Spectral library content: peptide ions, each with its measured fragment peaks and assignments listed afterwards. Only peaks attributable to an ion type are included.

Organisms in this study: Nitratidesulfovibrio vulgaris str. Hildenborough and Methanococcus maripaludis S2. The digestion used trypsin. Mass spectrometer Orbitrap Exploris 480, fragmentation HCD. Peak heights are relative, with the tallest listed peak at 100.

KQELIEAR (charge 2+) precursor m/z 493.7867
101.072/7 <imm. Q>; 101.108/8 <a1>; 175.120/25 <y1>; 239.151/11 <b2-H2O>; 240.135/15 <b2-NH3>; 246.157/32 <y2>; 257.163/6 <b2>; 375.201/12 <y3>; 420.734/9 <y7-H2O^2>; 484.777/5 <precursor-H2O^2>;
485.274/32 <precursor-NH3^2>; 488.287/19 <y4>; 601.370/33 <y5>; 712.406/7 <y6-H2O>; 730.412/99 <y6>; 741.419/6 <b6>; 840.456/8 <y7-H2O>; 841.447/21 <y7-NH3>; 858.472/100 <y7>
P(correct): 99%

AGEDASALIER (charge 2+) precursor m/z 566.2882
101.071/6 <a2>; 102.055/21 <imm. E>; 129.066/23 <b2>; 141.067/5 <int AS-H2O>; 159.077/8 <int AS>; 175.120/23 <y1>; 187.072/15 <int GE>; 215.140/4 <int IE-CO>; 227.067/4 <int ED-H2O>; 230.114/5 <a3>;
243.137/4 <int IE>; 245.077/9 <int ED>; 258.110/13 <b3>; 302.099/15 <int GED>; 304.163/15 <y2>; 345.142/3 <a4>; 355.125/6 <b4-H2O>; 373.138/16 <b4>; 400.224/3 <y3-NH3>; 416.180/4 <a5>;
417.247/23 <y3>; 426.164/3 <b5-H2O>; 444.175/4 <b5>; 530.332/30 <y4>; 601.369/41 <y5>; 688.402/100 <y6>; 759.440/50 <y7>; 856.458/5 <y8-H2O>; 874.467/70 <y8>; 985.499/4 <y9-H2O>;
1003.514/10 <y9>; 1060.531/11 <y10>
P(correct): 99%

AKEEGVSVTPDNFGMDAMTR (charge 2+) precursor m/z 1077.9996
175.120/6 <y1>; 200.140/14 <b2>; 276.167/4 <y2>; 286.141/5 <int EGV>; 311.172/5 <b3-H2O>; 316.115/5 <int EEG>; 329.184/11 <b3>; 369.177/7 <int KEE-H2O>; 387.189/5 <int KEE>; 407.208/4 <y3>;
415.184/14 <int EEGV>; 440.215/3 <b4-H2O>; 458.227/15 <b4>; 478.246/33 <y4>; 515.247/7 <b5>; 586.323/13 <a6>; 593.273/5 <y5>; 596.306/9 <b6-H2O>; 614.317/35 <b6>; 673.352/3 <a7>;
683.338/7 <b7-H2O>; 701.350/13 <b7>; 772.428/7 <a8>; 781.337/13 <y7>; 782.411/10 <b8-H2O>; 800.419/26 <b8>; 873.469/3 <a9>; 883.458/12 <b9-H2O>; 901.468/29 <b9>; 928.405/7 <y8>;
1042.450/27 <y9>; 1113.549/7 <b11>; 1157.477/5 <y10>; 1254.530/100 <y11>; 1355.578/64 <y12>; 1454.649/17 <y13>; 1541.681/48 <y14>; 1640.747/5 <y15>; 1697.772/10 <y16>; 1826.815/4 <y17>
P(correct): 99%

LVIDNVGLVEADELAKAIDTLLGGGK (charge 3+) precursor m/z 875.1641
129.103/9 <y1-H2O>; 185.166/70 <a2>; 186.125/5 <y2-H2O>; 213.161/60 <b2>; 229.119/7 <int ID>; 230.078/6 <int DN>; 261.157/7 <y3>; 270.182/4 <int VGL>; 318.178/20 <y4>; 326.244/4 <b3>;
329.146/6 <int DNV>; 343.162/19 <int IDN>; 414.237/8 <y5-NH3>; 431.263/11 <y5>; 441.271/7 <b4>; 538.290/9 <b5-NH3>; 544.349/4 <y6>; 555.316/9 <b5>; 637.356/5 <b6-NH3>; 645.397/15 <y7>;
654.385/11 <b6>; 694.384/6 <b7-NH3>; 760.426/12 <y8>; 786.437/9 <y16^2>; 850.961/17 <y17^2>; 873.510/10 <y9>; 900.496/27 <y18^2>; 944.546/21 <y10>; 957.036/12 <y19^2>; 976.541/4 <y20-H2O^2>;
985.549/100 <y20^2>; 1035.085/19 <y21^2>; 1072.641/15 <y11>; 1092.112/16 <y22^2>; 1143.680/15 <y12>; 1149.620/31 <y23^2>; 1197.656/5 <y24-NH3^2>; 1206.161/29 <y24^2>; 1206.663/47 <y24^2 iso1>; 1256.755/8 <y13>;
1385.806/5 <y14>; 1500.830/6 <y15>; 1571.877/6 <y16>; 1700.913/6 <y17>
P(correct): 99%

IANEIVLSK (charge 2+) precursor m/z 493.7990
102.055/6 <imm. E>; 129.103/20 <y1-H2O>; 130.087/5 <y1-NH3>; 147.113/13 <y1>; 157.134/55 <a2>; 185.129/38 <b2>; 186.088/5 <int AN>; 215.139/9 <y4-NH3^2>; 234.145/20 <y2>; 243.136/5 <int EI>;
244.094/14 <int NE>; 299.173/6 <b3>; 315.130/8 <int ANE>; 347.229/28 <y3>; 357.177/18 <int NEI>; 411.190/5 <b4-NH3>; 428.212/14 <b4>; 446.298/28 <y4>; 456.244/16 <int NEIV>; 559.383/24 <y5>;
640.363/5 <b6>; 688.427/21 <y6>; 802.468/96 <y7>; 856.482/14 <y8-NH3>; 873.506/100 <y8>
P(correct): 99%

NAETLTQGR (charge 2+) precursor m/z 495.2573
102.055/11 <imm. E>; 158.093/57 <a2>; 169.062/6 <b2-NH3>; 173.092/4 <int AE-CO>; 175.120/8 <y1>; 186.088/42 <b2>; 187.145/3 <int TL-CO>; 201.088/6 <int AE>; 213.088/2 <int ET-H2O>; 215.140/2 <int TL>;
230.115/3 <int TQ>; 231.098/2 <int ET>; 232.141/8 <y2>; 284.125/3 <int AET-H2O>; 297.121/3 <b3-H2O>; 298.105/6 <b3-NH3>; 302.137/3 <int AET>; 315.131/21 <b3>; 329.187/4 <y6-H2O^2>; 343.175/2 <y3-NH3>;
360.201/13 <y3>; 398.168/7 <b4-H2O>; 399.155/4 <b4-NH3>; 416.180/5 <b4>; 429.225/4 <y8-H2O^2>; 444.227/4 <y4-NH3>; 461.249/60 <y4>; 574.333/41 <y5>; 657.366/6 <y6-H2O>; 658.358/3 <y6-NH3>;
675.382/100 <y6>; 786.417/23 <y7-H2O>; 804.425/94 <y7>; 875.461/10 <y8>
P(correct): 99%